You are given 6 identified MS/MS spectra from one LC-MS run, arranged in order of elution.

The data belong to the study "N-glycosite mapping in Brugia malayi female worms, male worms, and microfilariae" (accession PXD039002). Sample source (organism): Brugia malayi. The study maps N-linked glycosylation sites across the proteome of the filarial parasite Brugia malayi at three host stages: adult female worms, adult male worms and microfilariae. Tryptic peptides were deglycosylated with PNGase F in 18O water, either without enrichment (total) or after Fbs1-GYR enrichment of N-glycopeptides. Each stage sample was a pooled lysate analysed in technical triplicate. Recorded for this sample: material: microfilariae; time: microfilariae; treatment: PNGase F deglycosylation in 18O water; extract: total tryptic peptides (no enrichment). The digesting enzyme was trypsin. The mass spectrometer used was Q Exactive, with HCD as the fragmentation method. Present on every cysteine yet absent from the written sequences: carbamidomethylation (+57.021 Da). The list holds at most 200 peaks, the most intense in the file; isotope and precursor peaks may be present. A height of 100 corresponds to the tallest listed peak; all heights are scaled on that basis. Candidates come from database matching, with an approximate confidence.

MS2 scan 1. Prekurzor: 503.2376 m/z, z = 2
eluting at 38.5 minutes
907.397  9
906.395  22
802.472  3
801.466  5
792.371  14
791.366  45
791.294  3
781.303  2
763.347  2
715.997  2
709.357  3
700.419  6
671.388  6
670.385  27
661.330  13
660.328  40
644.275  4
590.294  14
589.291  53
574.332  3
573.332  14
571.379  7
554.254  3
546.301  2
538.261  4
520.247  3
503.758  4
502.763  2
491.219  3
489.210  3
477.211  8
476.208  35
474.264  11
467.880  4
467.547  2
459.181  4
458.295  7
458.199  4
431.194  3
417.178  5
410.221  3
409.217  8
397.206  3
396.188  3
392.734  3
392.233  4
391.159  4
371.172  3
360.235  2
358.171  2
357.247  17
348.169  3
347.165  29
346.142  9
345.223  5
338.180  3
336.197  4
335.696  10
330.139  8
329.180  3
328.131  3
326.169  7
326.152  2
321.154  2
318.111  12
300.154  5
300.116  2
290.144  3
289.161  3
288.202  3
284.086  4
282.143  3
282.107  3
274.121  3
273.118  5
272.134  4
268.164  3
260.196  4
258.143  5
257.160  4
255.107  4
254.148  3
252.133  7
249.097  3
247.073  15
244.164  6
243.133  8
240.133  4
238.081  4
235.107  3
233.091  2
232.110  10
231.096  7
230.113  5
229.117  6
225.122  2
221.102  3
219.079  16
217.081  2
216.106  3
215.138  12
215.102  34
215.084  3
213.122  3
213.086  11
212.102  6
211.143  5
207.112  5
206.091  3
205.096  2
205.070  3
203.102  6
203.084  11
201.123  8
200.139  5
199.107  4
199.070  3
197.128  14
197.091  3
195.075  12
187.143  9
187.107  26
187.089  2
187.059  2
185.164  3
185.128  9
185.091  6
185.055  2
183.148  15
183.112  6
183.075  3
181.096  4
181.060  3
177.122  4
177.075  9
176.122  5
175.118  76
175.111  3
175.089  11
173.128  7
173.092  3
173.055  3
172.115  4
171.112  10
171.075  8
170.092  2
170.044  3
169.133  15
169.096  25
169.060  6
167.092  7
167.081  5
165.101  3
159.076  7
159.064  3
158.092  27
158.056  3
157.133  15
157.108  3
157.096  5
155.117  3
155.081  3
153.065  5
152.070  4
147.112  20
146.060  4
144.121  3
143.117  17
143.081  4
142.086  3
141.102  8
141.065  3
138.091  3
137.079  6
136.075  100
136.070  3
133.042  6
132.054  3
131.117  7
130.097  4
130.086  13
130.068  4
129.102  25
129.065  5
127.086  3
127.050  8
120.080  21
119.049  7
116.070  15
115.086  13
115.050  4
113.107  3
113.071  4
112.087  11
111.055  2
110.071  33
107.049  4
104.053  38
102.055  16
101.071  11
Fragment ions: 175.118 y(1) +R, 290.144 y(2) +D, 347.165 y(3) +G, 476.208 y(4) +E, 589.291 y(5) +L, 660.328 y(6) +A, 791.366 y(7) +M, 396.188 y(7) 2+, 906.395 y(8) +D, 215.102 b(2) +VD, 346.142 b(3) +M, 417.178 b(4) +A, 157.108 y(1)-H2O, 158.092 y(1)-NH3, 272.134 y(2)-H2O, 273.118 y(2)-NH3, 330.139 y(3)-NH3, 458.199 y(4)-H2O, 459.181 y(4)-NH3, 197.091 b(2)-H2O, 328.131 b(3)-H2O, 187.107 a(2), 282.143 int. LEG-H2O, 300.154 int. LEG, 318.111 int. DMA, 431.194 int. DMAL, 102.055 imm E, 104.053 imm M, 112.087 imm R-NH3, 176.122 y(1) isotope, 216.106 b(2) isotope, 348.169 y(3) isotope, 477.211 y(4) isotope, 590.294 y(5) isotope, 661.330 y(6) isotope, 792.371 y(7) isotope, 907.397 y(8) isotope
Candidates:
#1 VDMALEGDR (0.99)

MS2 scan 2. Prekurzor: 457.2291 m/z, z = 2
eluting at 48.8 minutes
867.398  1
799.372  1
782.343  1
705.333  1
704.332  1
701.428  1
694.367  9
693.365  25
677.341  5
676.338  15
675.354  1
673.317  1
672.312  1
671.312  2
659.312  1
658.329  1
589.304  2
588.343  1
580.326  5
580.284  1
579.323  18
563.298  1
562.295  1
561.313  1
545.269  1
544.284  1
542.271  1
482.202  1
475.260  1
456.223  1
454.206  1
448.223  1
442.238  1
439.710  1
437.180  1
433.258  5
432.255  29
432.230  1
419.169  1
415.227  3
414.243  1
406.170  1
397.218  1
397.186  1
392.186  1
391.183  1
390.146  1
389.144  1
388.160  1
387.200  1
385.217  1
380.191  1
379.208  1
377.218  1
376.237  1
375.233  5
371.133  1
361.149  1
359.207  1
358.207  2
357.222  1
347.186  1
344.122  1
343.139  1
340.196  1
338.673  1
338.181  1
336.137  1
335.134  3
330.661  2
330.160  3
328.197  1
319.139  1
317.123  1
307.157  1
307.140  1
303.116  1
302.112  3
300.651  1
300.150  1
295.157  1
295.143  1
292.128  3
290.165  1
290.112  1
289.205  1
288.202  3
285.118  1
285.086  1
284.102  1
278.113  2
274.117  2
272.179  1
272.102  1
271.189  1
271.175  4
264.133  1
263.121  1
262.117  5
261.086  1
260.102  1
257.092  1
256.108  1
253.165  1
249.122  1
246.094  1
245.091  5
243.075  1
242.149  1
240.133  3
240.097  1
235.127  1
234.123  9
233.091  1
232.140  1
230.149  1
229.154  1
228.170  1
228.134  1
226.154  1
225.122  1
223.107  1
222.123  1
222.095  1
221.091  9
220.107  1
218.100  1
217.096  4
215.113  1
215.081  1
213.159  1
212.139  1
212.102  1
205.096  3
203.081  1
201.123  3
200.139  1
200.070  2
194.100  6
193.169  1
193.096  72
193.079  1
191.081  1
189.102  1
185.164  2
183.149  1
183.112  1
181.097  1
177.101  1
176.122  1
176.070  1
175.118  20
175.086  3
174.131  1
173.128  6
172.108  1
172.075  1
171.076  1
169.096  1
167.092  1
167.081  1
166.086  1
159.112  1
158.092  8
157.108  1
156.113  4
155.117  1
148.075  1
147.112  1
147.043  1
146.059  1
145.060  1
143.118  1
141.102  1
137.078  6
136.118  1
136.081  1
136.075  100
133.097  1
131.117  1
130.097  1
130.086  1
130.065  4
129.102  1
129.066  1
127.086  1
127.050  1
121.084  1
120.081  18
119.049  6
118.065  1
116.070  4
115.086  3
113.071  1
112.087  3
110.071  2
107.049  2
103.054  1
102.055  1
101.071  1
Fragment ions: 175.118 y(1) +R, 288.202 y(2) +L, 375.233 y(3) +S, 432.255 y(4) +G, 579.323 y(5) +F, 290.165 y(5) 2+, 693.365 y(6) +N, 347.186 y(6) 2+, 221.091 b(2) +GY, 335.134 b(3) +N, 482.202 b(4) +F, 157.108 y(1)-H2O, 158.092 y(1)-NH3, 271.175 y(2)-NH3, 357.222 y(3)-H2O, 358.207 y(3)-NH3, 414.243 y(4)-H2O, 415.227 y(4)-NH3, 561.313 y(5)-H2O, 562.295 y(5)-NH3, 675.354 y(6)-H2O, 676.338 y(6)-NH3, 338.181 y(6)-H2O 2+, 338.673 y(6)-NH3 2+, 203.081 b(2)-H2O, 317.123 b(3)-H2O, 193.096 a(2), 307.140 a(3), 454.206 a(4), 448.223 precursor-H2O 2+, 127.050 int. GS-H2O, 145.060 int. GS, 173.128 int. SL-CO, 177.101 int. FG-CO, 183.112 int. SL-H2O, 201.123 int. SL, 205.096 int. FG, 234.123 int. NF-CO, 262.117 int. NF, 274.117 int. FGS-H2O, 278.113 int. YN, 292.128 int. FGS, 319.139 int. NFG, 406.170 int. NFGS, 112.087 imm R-NH3, 120.081 imm F, 136.075 imm Y, 121.084 imm F isotope, 137.078 imm Y isotope, 174.131 int. SL-CO isotope, 176.122 y(1) isotope, 194.100 a(2) isotope, 222.095 b(2) isotope, 235.127 int. NF-CO isotope, 263.121 int. NF isotope, 272.179 y(2)-NH3 isotope, 289.205 y(2) isotope, 336.137 b(3) isotope, 359.207 y(3)-NH3 isotope, 376.237 y(3) isotope, 433.258 y(4) isotope, 563.298 y(5)-NH3 isotope, 580.326 y(5) isotope, 677.341 y(6)-NH3 isotope, 694.367 y(6) isotope
Candidates:
#1 GYNFGSLR (0.99)

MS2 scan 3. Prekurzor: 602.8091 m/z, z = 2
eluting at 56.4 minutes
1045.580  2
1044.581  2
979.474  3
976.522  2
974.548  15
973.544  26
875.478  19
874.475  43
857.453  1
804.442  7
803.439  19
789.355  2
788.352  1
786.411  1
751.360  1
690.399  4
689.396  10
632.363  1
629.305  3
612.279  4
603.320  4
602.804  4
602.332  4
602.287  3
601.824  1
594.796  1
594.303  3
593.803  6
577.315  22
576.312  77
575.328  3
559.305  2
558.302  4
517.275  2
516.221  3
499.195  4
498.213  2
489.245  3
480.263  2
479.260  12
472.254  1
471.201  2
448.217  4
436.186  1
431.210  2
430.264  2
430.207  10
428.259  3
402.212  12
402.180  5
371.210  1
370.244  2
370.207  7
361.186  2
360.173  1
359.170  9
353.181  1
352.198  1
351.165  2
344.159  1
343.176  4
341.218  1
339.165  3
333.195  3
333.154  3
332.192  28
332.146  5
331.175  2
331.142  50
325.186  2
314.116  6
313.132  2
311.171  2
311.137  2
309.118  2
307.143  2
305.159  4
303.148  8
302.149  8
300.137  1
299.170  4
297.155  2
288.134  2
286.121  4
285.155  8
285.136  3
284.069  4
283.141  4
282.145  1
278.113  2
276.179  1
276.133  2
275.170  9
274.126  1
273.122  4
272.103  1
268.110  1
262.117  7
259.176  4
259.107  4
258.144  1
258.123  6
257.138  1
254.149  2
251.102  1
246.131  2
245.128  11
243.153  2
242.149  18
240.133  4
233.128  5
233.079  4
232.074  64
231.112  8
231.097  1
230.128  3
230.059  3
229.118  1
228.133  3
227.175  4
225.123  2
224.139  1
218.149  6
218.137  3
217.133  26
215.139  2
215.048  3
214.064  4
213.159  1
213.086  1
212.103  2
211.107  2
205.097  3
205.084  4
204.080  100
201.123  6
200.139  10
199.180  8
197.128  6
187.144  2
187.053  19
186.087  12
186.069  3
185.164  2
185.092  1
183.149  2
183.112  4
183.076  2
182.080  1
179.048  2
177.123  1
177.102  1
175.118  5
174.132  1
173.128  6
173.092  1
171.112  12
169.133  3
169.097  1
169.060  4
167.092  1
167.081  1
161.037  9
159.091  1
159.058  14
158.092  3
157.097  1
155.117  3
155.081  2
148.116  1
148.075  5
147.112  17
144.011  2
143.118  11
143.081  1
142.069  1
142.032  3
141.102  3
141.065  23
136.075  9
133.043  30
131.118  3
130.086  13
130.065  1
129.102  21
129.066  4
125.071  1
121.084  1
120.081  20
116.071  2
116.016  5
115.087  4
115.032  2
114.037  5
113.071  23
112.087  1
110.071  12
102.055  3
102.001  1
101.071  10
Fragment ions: 147.112 y(1) +K, 218.149 y(2) +A, 275.170 y(3) +G, 332.192 y(4) +G, 479.260 y(5) +F, 576.312 y(6) +P, 689.396 y(7) +I, 803.439 y(8) +N, 874.475 y(9) +A, 973.544 y(10) +V, 1044.581 y(11) +A, 232.074 b(2) +CA, 331.142 b(3) +V, 402.180 b(4) +A, 516.221 b(5) +N, 629.305 b(6) +I, 129.102 y(1)-H2O, 130.086 y(1)-NH3, 200.139 y(2)-H2O, 201.123 y(2)-NH3, 258.144 y(3)-NH3, 786.411 y(8)-NH3, 857.453 y(9)-NH3, 214.064 b(2)-H2O, 313.132 b(3)-H2O, 498.213 b(5)-H2O, 499.195 b(5)-NH3, 612.279 b(6)-NH3, 133.043 a(1), 204.080 a(2), 303.148 a(3), 593.803 precursor-H2O 2+, 101.071 int. GA-CO, 129.066 int. GA, 143.118 int. AV-CO, 158.092 int. AN-CO, 171.112 int. AV, 177.102 int. FG-CO, 186.087 int. AN, 205.097 int. FG, 217.133 int. PF-CO, 228.133 int. NI, 242.149 int. AVA, 245.128 int. PF, 262.117 int. FGG, 285.155 int. VAN, 299.170 int. ANI, 302.149 int. PFG, 325.186 int. NIP, 333.154 int. FGGA, 359.170 int. PFGG, 430.207 int. PFGGA, 472.254 int. NIPF, 120.081 imm F, 121.084 imm F isotope, 148.116 y(1) isotope, 205.084 a(2) isotope, 218.137 int. PF-CO isotope, 233.079 b(2) isotope, 243.153 int. AVA isotope, 246.131 int. PF isotope, 332.146 b(3) isotope, 333.195 y(4) isotope, 360.173 int. PFGG isotope, 431.210 int. PFGGA isotope, 480.263 y(5) isotope, 577.315 y(6) isotope, 594.303 precursor-H2O 2+ isotope, 690.399 y(7) isotope, 804.442 y(8) isotope, 875.478 y(9) isotope, 974.548 y(10) isotope, 1045.580 y(11) isotope
Candidates:
#1 CAVANIPFGGAK (0.99)

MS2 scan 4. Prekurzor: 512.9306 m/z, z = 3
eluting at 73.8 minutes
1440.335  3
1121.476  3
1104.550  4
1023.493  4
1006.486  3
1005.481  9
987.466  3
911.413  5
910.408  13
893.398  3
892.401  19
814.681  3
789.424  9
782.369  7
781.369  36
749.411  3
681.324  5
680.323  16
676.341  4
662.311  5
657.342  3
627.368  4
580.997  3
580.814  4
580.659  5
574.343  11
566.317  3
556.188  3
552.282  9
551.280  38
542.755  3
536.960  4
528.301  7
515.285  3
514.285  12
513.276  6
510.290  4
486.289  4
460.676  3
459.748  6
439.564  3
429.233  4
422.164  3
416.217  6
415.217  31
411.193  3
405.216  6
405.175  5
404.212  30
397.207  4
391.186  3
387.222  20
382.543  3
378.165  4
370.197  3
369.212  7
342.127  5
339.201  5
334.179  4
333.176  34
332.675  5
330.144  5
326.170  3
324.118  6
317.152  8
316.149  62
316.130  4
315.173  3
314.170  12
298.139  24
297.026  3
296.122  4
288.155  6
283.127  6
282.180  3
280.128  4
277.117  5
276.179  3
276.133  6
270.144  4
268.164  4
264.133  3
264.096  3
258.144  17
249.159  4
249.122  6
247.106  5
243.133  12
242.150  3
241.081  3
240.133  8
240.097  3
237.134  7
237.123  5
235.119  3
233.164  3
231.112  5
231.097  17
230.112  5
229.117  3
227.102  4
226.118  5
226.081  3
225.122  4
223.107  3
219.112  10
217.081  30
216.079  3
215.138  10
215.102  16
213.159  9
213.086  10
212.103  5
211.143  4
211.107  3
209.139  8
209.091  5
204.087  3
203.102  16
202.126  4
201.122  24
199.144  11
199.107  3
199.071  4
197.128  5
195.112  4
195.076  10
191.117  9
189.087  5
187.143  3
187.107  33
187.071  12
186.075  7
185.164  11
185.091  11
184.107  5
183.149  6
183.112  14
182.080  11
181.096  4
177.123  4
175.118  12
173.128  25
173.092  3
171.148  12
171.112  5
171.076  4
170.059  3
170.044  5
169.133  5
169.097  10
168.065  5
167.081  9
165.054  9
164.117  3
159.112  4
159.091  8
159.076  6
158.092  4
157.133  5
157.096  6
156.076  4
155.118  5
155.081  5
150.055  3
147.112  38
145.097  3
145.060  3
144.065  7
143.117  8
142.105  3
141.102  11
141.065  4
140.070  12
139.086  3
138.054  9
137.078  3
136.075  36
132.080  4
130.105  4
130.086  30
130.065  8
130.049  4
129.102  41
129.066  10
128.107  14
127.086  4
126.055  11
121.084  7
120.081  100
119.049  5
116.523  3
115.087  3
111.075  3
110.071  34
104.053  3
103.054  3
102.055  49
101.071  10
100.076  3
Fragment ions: 147.112 y(1) +K, 333.176 y(3) +GE, 404.212 y(4) +A, 551.280 y(5) +F, 680.323 y(6) +E, 781.369 y(7) +T, 391.186 y(7) 2+, 910.408 y(8) +E, 1023.493 y(9) +L, 201.122 b(2) +VT, 316.149 b(3) +D, 415.217 b(4) +V, 627.368 b(6) +VL, 129.102 y(1)-H2O, 130.086 y(1)-NH3, 258.144 y(2)-H2O, 662.311 y(6)-H2O, 892.401 y(8)-H2O, 1005.481 y(9)-H2O, 1104.550 y(10)-H2O, 183.112 b(2)-H2O, 298.139 b(3)-H2O, 397.207 b(4)-H2O, 173.128 a(2), 288.155 a(3), 387.222 a(4), 101.071 int. AG-CO, 129.066 int. AG, 159.076 int. GE-CO, 171.148 int. VV-CO, 185.164 int. VL-CO, 187.071 int. GE, 187.107 int. DV-CO, 189.087 int. TD-CO, 191.117 int. FA-CO, 199.071 int. TD-H2O, 199.144 int. VV, 203.102 int. ET-CO, 213.086 int. ET-H2O, 213.159 int. VL, 215.102 int. DV, 215.138 int. LE-CO, 217.081 int. TD, 219.112 int. FA, 225.122 int. LE-H2O, 231.097 int. ET, 243.133 int. LE, 249.122 int. EF-CO, 276.133 int. FAG, 277.117 int. EF, 314.170 int. DVV, 378.165 int. TEF, 405.175 int. EFAG, 102.055 imm E, 120.081 imm F, 121.084 imm F isotope, 202.126 b(2) isotope, 315.173 int. DVV isotope, 317.152 b(3) isotope, 334.179 y(3) isotope, 405.216 y(4) isotope, 416.217 b(4) isotope, 552.282 y(5) isotope, 681.324 y(6) isotope, 782.369 y(7) isotope, 893.398 y(8)-H2O isotope, 911.413 y(8) isotope, 1006.486 y(9)-H2O isotope
Candidates:
#1 VTDVVLETEFAGEK (0.99)

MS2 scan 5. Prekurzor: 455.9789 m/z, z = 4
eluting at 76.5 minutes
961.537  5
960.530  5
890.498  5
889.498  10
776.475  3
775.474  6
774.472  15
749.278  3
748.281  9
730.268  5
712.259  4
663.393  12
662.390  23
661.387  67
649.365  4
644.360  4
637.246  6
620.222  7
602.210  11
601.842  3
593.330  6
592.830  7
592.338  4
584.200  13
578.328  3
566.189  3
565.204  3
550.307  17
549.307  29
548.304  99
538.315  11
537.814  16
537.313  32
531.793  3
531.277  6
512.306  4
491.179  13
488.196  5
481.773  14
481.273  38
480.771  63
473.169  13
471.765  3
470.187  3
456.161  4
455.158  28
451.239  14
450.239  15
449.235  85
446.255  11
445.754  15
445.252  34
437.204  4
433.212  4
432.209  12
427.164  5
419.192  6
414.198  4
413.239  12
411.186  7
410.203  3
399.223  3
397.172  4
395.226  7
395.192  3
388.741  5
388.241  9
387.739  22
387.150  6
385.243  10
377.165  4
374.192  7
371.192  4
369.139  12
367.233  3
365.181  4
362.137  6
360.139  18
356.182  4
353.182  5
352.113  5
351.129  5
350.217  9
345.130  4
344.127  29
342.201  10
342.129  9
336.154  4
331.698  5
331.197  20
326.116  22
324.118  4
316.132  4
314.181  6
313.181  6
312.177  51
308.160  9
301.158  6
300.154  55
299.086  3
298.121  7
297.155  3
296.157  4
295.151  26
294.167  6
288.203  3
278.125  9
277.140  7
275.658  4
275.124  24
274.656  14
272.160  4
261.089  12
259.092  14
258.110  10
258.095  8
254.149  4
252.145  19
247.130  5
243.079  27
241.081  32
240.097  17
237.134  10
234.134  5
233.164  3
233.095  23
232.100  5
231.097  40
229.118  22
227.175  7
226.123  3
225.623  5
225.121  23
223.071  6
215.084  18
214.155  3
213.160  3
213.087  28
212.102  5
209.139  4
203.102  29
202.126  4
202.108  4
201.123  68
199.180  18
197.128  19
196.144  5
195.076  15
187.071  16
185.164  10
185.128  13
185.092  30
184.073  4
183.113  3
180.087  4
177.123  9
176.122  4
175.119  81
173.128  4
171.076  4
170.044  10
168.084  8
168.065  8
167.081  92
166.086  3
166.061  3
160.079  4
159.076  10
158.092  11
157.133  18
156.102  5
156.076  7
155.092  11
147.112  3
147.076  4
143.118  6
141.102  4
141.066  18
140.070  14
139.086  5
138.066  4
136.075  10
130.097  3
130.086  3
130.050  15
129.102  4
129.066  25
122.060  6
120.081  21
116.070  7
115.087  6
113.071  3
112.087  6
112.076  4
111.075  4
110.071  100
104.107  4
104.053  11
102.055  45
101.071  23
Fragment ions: 175.119 y(1) +R, 312.177 y(2) +H, 449.235 y(3) +H, 225.121 y(3) 2+, 548.304 y(4) +V, 274.656 y(4) 2+, 661.387 y(5) +I, 331.197 y(5) 2+, 774.472 y(6) +I, 387.739 y(6) 2+, 889.498 y(7) +D, 445.252 y(7) 2+, 960.530 y(8) +A, 480.771 y(8) 2+, 537.313 y(9) 2+ +L, 261.089 b(2) +EM, 362.137 b(3) +T, 491.179 b(4) +E, 620.222 b(5) +E, 748.281 b(6) +Q, 158.092 y(1)-NH3, 294.167 y(2)-H2O, 295.151 y(2)-NH3, 432.209 y(3)-NH3, 531.277 y(4)-NH3, 644.360 y(5)-NH3, 471.765 y(8)-H2O 2+, 592.338 y(10)-H2O 2+, 592.830 y(10)-NH3 2+, 243.079 b(2)-H2O, 344.127 b(3)-H2O, 473.169 b(4)-H2O, 602.210 b(5)-H2O, 730.268 b(6)-H2O, 102.055 a(1), 233.095 a(2), 157.133 int. LA-CO, 159.076 int. AD-CO, 185.128 int. LA, 185.164 int. IV-CO, 187.071 int. AD, 199.180 int. II-CO, 201.123 int. DI-CO, 203.102 int. TE-CO, 209.139 int. VH-CO, 213.087 int. TE-H2O, 213.160 int. IV, 227.175 int. II, 229.118 int. DI, 231.097 int. TE, 237.134 int. VH, 240.097 int. EQ-H2O, 241.081 int. EE-H2O, 247.130 int. HH-CO, 258.110 int. EQ, 259.092 int. EE, 275.124 int. HH, 300.154 int. LAD, 342.129 int. TEE-H2O, 342.201 int. DII, 350.217 int. IVH, 353.182 int. EQL-H2O, 360.139 int. TEE, 369.139 int. EEQ-H2O, 371.192 int. EQL, 374.192 int. VHH, 387.150 int. EEQ, 413.239 int. LADI, 488.196 int. TEEQ, 101.071 imm Q, 104.053 imm M, 110.071 imm H, 112.087 imm R-NH3, 111.075 imm H isotope, 176.122 y(1) isotope, 202.126 int. DI-CO isotope, 225.623 y(3) 2+ isotope, 226.123 y(3) 2+ 2nd isotope, 232.100 int. TE isotope, 296.157 y(2)-NH3 isotope, 301.158 int. LAD isotope, 313.181 y(2) isotope, 331.698 y(5) 2+ isotope, 345.130 b(3)-H2O isotope, 388.241 y(6) 2+ isotope, 388.741 y(6) 2+ 2nd isotope, 433.212 y(3)-NH3 isotope, 445.754 y(7) 2+ isotope, 446.255 y(7) 2+ 2nd isotope, 450.239 y(3) isotope, 481.273 y(8) 2+ isotope, 481.773 y(8) 2+ 2nd isotope, 537.814 y(9) 2+ isotope, 538.315 y(9) 2+ 2nd isotope, 549.307 y(4) isotope, 550.307 y(4) 2nd isotope, 593.330 y(10)-NH3 2+ isotope, 662.390 y(5) isotope, 663.393 y(5) 2nd isotope, 749.278 b(6) isotope, 775.474 y(6) isotope, 776.475 y(6) 2nd isotope, 890.498 y(7) isotope, 961.537 y(8) isotope
Candidates:
#1 EMTEEQLADIIVHHR (0.99)

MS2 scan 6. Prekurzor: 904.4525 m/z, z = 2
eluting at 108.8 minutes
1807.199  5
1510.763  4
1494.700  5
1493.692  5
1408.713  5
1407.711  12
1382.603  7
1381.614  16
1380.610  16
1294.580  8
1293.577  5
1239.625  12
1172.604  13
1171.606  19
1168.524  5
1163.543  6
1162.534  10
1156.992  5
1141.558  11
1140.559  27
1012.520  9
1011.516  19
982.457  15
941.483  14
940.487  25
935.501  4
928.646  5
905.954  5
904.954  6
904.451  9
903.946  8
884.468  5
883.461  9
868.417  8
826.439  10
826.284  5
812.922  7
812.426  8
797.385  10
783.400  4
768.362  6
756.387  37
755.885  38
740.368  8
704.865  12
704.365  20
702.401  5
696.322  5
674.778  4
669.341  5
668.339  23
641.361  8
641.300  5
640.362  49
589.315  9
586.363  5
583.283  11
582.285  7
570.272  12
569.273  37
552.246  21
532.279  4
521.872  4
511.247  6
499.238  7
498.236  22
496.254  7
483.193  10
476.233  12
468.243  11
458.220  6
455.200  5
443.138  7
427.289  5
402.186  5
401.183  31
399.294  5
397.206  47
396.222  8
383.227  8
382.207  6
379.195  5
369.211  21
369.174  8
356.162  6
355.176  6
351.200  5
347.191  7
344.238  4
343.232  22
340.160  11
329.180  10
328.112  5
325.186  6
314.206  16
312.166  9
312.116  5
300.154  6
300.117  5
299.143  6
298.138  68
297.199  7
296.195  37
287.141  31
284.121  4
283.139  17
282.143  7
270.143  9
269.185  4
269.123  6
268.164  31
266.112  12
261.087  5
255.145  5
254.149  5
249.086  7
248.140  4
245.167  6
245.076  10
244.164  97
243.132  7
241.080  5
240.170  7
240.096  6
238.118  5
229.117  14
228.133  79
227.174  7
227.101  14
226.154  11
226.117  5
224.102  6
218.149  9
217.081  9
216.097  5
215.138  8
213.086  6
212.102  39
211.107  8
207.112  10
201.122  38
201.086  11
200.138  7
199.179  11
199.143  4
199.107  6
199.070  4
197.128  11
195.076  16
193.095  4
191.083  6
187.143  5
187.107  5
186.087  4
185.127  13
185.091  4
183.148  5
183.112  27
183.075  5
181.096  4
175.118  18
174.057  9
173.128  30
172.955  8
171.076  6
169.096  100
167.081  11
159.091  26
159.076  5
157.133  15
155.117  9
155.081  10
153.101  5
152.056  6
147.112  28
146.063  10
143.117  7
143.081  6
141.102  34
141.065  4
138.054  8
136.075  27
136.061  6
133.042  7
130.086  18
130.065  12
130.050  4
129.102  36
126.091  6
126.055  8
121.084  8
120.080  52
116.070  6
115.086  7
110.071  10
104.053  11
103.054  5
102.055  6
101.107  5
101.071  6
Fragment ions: 147.112 y(1) +K, 244.164 y(2) +P, 343.232 y(3) +V, 640.362 y(6) +PAE, 826.439 y(7) +W, 883.461 y(8) +G, 940.487 y(9) +G, 1011.516 y(10) +A, 1140.559 y(11) +E, 1239.625 y(12) +V, 1407.711 y(14) +PA, 704.365 y(14) 2+, 174.057 b(1) +[Acetyl]-M, 287.141 b(2) +I, 401.183 b(3) +N, 498.236 b(4) +P, 569.273 b(5) +A, 668.339 b(6) +V, 797.385 b(7) +E, 868.417 b(8) +A, 982.457 b(10) +GG, 129.102 y(1)-H2O, 130.086 y(1)-NH3, 226.154 y(2)-H2O, 552.246 b(5)-NH3, 146.063 a(1), 904.451 precursor 2+, 186.087 int. AGG, 268.164 int. PAV, 282.143 int. AVE-H2O, 283.139 int. NPA, 298.138 int. PAE, 300.154 int. AVE, 325.186 int. INP, 355.176 int. WPA, 382.207 int. NPAV, 396.222 int. INPA, 397.206 int. PAVE, 468.243 int. PAVEA, 101.107 imm K, 102.055 imm E, 104.053 imm M, 159.091 imm W, 245.167 y(2) isotope, 299.143 int. PAE isotope, 344.238 y(3) isotope, 402.186 b(3) isotope, 499.238 b(4) isotope, 570.272 b(5) isotope, 641.361 y(6) isotope, 669.341 b(6) isotope, 704.865 y(14) 2+ isotope, 884.468 y(8) isotope, 904.954 precursor 2+ isotope, 941.483 y(9) isotope, 1012.520 y(10) isotope, 1141.558 y(11) isotope, 1408.713 y(14) isotope
Candidates:
#1 [Acetyl]-MINPAVEAGGWPAEVPK (0.99)